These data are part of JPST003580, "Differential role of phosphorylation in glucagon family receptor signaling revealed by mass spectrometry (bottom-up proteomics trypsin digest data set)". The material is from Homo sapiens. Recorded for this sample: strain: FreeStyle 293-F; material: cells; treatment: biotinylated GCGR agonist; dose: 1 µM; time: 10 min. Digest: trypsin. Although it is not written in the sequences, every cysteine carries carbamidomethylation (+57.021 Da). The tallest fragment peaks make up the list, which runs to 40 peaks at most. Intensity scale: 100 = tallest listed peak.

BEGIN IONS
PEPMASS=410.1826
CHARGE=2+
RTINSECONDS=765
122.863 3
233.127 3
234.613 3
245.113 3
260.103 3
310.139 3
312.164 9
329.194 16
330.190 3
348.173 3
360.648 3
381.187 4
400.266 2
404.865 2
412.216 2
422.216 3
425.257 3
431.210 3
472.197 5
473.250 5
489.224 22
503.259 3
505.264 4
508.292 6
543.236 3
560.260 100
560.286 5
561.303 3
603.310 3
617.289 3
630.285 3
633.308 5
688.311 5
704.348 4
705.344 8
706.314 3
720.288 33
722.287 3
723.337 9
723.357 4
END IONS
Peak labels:
| m/z | ion |
|---|---|
| 329.19 | y3 |
| 489.22 | y4 |
| 245.11 | y4++ |
| 560.26 | y5 |
| 720.29 | y6 |
| 360.65 | y6++ |
| 260.10 | b2 |
| 312.16 | y3-NH3 |
| 472.20 | y4-NH3 |
| 543.24 | y5-NH3 |
Proposed peptides:
1) VCACPGR - 99%
Chemical formula: C31H54N12O10S2; Theoretical neutral mass: 818.3527 Da; Error: -2.5 ppm; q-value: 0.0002; Protein: Cellular tumor antigen p53 (TP53, P04637); Species: Homo sapiens; Neutral mass: 818.351 Da